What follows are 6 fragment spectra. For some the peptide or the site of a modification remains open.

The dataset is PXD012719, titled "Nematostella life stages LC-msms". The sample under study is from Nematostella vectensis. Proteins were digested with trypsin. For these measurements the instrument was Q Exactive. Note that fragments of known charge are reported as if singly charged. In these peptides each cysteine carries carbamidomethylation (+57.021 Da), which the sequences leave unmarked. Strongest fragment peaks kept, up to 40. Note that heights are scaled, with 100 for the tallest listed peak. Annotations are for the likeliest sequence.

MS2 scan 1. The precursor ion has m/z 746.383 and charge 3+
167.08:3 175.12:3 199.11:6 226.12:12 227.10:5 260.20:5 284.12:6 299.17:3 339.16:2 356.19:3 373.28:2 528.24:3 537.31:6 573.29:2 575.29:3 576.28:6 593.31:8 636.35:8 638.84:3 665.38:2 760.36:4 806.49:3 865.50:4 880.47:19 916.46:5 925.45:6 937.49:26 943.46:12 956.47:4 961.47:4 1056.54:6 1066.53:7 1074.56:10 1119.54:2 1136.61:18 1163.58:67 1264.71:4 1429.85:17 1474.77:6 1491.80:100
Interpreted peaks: y10 (1163.58), y8 (937.49), y7 (880.47), b9-H2O (943.46), b10 (1074.56), y5 (636.35), b5 (593.31), y9 (1066.53), PEG internal (284.12), EP-CO internal (199.11), b5-NH3 (576.28), b10-H2O (1056.54), EP internal (227.10), b7-NH3 (760.36), b9 (961.47), y1 (175.12), b5-H2O (575.29), y11++ (638.84), y10-H2O++ (573.29)
Best candidate: QVVHEPSPSLPEGPFSLNFR
Reliability: 90%
Next best: none in contention
Measured neutral mass: 2236.127 Da

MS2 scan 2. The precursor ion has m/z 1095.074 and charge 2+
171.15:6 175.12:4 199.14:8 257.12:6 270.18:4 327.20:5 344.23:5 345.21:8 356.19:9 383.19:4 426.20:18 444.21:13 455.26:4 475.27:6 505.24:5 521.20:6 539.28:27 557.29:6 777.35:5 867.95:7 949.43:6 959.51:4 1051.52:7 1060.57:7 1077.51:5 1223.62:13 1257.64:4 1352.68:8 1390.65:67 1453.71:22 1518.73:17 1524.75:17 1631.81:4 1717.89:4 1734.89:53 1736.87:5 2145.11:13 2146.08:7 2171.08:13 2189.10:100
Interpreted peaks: y15 (1734.89), y12 (1453.71), y13 (1524.75), SENL internal (444.21), y10 (1223.62), VAGQ internal (356.19), y11 (1352.68), b2 (199.14), y9 (1060.57), y15++ (867.95), AGQ internal (257.12), a2 (171.15), b4 (327.20), b5 (455.26), y8 (959.51), b3 (270.18), y1 (175.12)
Best candidate: VVAGQPLATEYTSENLELVR
Reliability: 99%
Next best: none in contention
Protein match: C-1-tetrahydrofolate synthase, cytoplasmic (NEMVEDRAFT_v1g158170, A7RG51)
Species: Nematostella vectensis
Measured neutral mass: 2188.133 Da

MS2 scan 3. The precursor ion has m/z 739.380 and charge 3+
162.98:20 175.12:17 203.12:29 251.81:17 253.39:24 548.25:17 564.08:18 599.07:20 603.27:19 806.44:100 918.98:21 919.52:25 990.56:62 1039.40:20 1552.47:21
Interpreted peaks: y6 (806.44), y8 (990.56), y7 (919.52), y16++ (918.98), y1 (175.12), b10-H2O++ (548.25)
Best candidate: HELDIMSESAIAIFEIIER
Reliability: 90%
Next best: none in contention
Protein match: PurE domain-containing protein (NEMVEDRAFT_v1g142804, A7T273)
Species: Nematostella vectensis
Measured neutral mass: 2215.118 Da

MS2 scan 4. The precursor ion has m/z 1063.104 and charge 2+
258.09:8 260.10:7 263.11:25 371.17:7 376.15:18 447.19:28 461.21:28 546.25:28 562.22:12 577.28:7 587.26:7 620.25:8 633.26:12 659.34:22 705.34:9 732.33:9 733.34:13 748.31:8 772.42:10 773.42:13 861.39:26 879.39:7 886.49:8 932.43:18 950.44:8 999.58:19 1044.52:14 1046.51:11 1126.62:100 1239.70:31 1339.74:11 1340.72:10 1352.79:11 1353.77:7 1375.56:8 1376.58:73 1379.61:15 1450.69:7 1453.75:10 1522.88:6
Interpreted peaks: y12 (1126.62), y13 (1239.70), PYDA internal (447.19), PYDAV internal (546.25), PYDAVI internal (659.34), b9 (999.58), PYD internal (376.15), b7 (773.42), y14 (1352.79), b8 (886.49), y16 (1522.88)
Best candidate: KVPYDAVILPGGLTGAQNLAK
Reliability: 60%
Next best: other [40%]
Measured neutral mass: 2124.193 Da

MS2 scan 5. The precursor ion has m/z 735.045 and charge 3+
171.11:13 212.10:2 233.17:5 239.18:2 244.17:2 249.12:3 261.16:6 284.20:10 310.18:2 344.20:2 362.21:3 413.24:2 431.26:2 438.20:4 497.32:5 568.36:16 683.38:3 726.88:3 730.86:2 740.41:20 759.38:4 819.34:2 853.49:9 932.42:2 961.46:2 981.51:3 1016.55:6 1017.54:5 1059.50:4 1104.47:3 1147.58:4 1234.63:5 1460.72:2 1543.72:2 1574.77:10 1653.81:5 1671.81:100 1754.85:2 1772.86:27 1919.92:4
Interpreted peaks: y16 (1671.81), y17 (1772.86), y7 (740.41), y5 (568.36), b2 (171.11), y15 (1574.77), b3 (284.20), y8 (853.49), y9 (1016.55), LF internal (261.16), y11 (1234.63), y4 (497.32), LF-CO internal (233.17), y16-H2O (1653.81), y14++ (759.38), PGGPE internal (438.20), y10 (1147.58), y18 (1919.92), FT internal (249.12), LFT internal (362.21), y6 (683.38), y17-H2O (1754.85), PGG internal (212.10), y13++ (730.86), LFT-H2O internal (344.20), y2 (244.17), y13 (1460.72), b4 (431.26)
Best candidate: AVLFTPGGPESMYIGDAPRPK
Reliability: 99%
Next best: none in contention
Protein match: Enoyl reductase (ER) domain-containing protein (NEMVEDRAFT_v1g220205, A7T010)
Species: Nematostella vectensis
Measured neutral mass: 2202.113 Da

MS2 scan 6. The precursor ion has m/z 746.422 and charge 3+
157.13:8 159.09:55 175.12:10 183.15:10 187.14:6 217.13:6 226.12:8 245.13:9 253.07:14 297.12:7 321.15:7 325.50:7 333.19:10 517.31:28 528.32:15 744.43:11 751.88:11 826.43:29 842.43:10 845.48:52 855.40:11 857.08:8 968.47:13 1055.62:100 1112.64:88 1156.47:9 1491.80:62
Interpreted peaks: y10 (1055.62), y11 (1112.64), y8 (845.48), y5 (517.31), y10++ (528.32), y7 (744.43), b8 (842.43), y1 (175.12), y3 (333.19), y2-NH3 (245.13), a2 (157.13)
Best candidate: LANDDVTLVALGPLTNLALASR
Reliability: 90%
Next best: none in contention
Protein match: Inosine/uridine-preferring nucleoside hydrolase domain-containing protein (NEMVEDRAFT_v1g236873, A7S2K9)
Species: Nematostella vectensis
Measured neutral mass: 2236.244 Da